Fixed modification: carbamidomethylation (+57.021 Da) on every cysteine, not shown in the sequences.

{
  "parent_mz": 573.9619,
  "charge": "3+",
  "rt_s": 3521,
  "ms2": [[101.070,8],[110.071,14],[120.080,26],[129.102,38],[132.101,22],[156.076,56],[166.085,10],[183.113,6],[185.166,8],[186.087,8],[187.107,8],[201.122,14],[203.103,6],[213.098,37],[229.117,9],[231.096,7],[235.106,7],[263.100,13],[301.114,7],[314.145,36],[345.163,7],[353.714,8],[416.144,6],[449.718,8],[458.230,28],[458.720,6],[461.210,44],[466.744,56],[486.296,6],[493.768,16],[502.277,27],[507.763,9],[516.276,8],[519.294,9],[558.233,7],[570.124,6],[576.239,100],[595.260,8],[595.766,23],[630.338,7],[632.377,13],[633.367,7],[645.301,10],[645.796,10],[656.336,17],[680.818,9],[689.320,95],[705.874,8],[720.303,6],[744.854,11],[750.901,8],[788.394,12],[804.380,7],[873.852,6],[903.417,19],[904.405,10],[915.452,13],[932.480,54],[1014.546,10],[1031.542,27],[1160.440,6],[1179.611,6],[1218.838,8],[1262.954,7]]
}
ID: KKFDLGQDVIDFTGH
Conf.: secure
Not ruled out: none in contention
Modifications: none
Theoretical neutral mass: 1718.8628 Da
Precursor error: +0.6 ppm
Share of listed intensity explained: 71%
Protein match: Rab GDP dissociation inhibitor beta (GDI2, P50395)
Residues: 173-187
Organism: Homo sapiens
Residues whose order the peaks leave open: F3-D4, G6-Q7
Ions assigned: imm(Q) = 101.070; imm(H) = 110.071; imm(F) = 120.080; b2^2 = 129.102; y1 = 156.076; int GQ = 186.087; int DL-CO = 201.122; y2 = 213.098; int DL = 229.117; int FD-CO = 235.106; int FD = 263.100; int GQD = 301.114; y3 = 314.145; y6^2 = 345.163; b8-NH3^2 = 458.230; y4 = 461.210; b8^2 = 466.744; b9-NH3^2 = 507.763; b9^2 = 516.276; b4 = 519.294; y5-H2O = 558.233; y5 = 576.239; b11^2 = 630.338; b5 = 632.377; y6 = 689.320; y7 = 788.394; y8 = 903.417; b8-NH3 = 915.452; b8 = 932.480; b9 = 1031.542

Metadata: The sample comes from Homo sapiens. Fragmentation was carried out by HCD.